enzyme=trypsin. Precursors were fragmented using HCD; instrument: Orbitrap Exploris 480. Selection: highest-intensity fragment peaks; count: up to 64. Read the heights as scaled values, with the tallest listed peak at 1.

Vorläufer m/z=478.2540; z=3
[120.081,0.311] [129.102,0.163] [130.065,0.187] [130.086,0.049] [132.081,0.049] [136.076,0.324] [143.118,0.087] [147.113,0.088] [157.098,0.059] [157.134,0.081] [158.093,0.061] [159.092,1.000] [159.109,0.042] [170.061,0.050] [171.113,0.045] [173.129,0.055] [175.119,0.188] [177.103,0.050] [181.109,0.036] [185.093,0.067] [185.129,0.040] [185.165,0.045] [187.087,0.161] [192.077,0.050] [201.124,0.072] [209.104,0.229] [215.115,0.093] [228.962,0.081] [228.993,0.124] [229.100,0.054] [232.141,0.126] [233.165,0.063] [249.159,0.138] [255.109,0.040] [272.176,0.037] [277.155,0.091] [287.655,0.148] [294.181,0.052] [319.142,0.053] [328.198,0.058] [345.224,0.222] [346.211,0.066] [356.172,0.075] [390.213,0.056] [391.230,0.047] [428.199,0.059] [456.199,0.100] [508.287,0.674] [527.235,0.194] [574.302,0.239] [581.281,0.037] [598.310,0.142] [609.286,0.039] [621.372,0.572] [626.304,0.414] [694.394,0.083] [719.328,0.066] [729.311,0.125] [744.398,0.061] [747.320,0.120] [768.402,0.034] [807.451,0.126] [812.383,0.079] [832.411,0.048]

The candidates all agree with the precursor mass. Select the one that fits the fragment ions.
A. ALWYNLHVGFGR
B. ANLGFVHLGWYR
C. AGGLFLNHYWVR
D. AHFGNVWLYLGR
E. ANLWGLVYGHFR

D.

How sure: firm
Peak assignments: {"175.119": "y1", "232.141": "y2", "345.224": "y3", "508.287": "y4", "621.372": "y5", "807.451": "y6", "209.104": "b2", "356.172": "b3", "527.235": "b5", "626.304": "b6", "812.383": "b7", "158.093": "y1-NH3", "215.115": "y2-NH3", "328.198": "y3-NH3", "181.109": "a2", "598.310": "a6", "143.118": "LG-CO internal", "171.113": "LG internal", "249.159": "LY-CO internal", "277.155": "LY internal", "319.142": "FGN internal", "456.199": "HFGN internal", "120.081": "immonium F", "136.076": "immonium Y", "159.092": "immonium W"}